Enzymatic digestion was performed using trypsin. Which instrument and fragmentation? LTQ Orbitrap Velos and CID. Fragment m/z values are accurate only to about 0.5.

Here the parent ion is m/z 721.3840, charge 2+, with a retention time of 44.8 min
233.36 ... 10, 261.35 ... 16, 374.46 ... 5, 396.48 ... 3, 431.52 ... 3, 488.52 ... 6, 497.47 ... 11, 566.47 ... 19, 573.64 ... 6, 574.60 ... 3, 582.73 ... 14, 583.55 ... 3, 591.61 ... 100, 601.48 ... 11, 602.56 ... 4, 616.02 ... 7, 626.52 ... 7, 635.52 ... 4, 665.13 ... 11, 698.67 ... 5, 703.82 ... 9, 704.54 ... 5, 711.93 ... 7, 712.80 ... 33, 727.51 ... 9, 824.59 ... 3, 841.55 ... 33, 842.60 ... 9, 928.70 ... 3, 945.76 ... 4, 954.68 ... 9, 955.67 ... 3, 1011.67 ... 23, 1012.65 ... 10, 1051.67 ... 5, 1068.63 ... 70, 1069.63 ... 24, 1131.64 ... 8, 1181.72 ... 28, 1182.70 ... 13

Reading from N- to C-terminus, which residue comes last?
K (lysine).

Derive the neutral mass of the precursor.
Taking the proton mass 1.00728 off the m/z and then multiplying by 2 gives 1440.753 Da.

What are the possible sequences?
LFIGGLNTETNEK[+6.0201]
Reliability: 99%
Could also be: none close

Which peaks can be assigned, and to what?
591.61 (y11^2) | 1068.63 (y10) | 712.80 (precursor-H2O^2) | 841.55 (y7) | 1181.72 (y11) | 1069.63 (y10 13C) | 1011.67 (y9) | 261.35 (b2) | 1182.70 (y11 13C) | 665.13 (y12^2) | 497.47 (y4) | 601.48 (b6) | 1012.65 (y9 13C) | 233.36 (a2) | 727.51 (y6) | 842.60 (y7 13C) | 954.68 (y8) | 626.52 (y5) | 488.52 (b5) | 698.67 (b7-NH3) | 374.46 (b3) | 1051.67 (y10-NH3) | 945.76 (b9) | 602.56 (b6 13C) | 824.59 (y7-NH3) | 955.67 (y8 13C) | 396.48 (y3) | 431.52 (b4) | 928.70 (b9-NH3)

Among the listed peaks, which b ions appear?
b2, b3, b4, b5, b6 and b9.